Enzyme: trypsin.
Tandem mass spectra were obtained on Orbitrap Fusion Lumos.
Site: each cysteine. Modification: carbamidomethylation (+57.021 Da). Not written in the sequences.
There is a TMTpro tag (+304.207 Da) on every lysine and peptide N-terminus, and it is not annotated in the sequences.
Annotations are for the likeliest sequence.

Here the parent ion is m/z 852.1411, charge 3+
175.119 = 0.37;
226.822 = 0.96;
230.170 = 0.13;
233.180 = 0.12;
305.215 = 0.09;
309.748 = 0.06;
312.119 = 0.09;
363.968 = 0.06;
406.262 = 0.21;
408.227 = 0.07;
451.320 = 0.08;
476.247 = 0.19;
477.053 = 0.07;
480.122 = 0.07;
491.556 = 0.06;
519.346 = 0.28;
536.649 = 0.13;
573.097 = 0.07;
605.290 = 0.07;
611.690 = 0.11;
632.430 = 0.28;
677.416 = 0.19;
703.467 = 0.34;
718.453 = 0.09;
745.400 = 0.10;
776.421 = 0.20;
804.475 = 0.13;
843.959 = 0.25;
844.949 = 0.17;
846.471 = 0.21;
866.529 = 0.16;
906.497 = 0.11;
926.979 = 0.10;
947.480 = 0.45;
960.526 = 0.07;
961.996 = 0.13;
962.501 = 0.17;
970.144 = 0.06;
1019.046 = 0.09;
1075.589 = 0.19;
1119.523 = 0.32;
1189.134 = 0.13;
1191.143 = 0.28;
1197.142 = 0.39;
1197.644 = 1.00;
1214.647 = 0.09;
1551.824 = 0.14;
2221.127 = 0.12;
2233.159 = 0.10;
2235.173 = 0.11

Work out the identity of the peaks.
y1+ 175.119
whole tag 305.215
b1+ 406.262
y4+ 476.247
b2+ 519.346
y5+ 605.290
b3+ 632.430
b4+ 703.467
b7++ 718.453
y12++ 776.421
b9++ 804.475
y13++ 844.949
p-NH3+++ 846.471
b5+ 866.529
y9+ 947.480
y15++ 961.996
y15++ 13C 962.501
y11+ 1119.523
y12+ 1551.824

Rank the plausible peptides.
TLIAYHKGDAATVESVDR
Certainty: 99%

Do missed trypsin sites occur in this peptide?
Yes: after K7 (1 in all).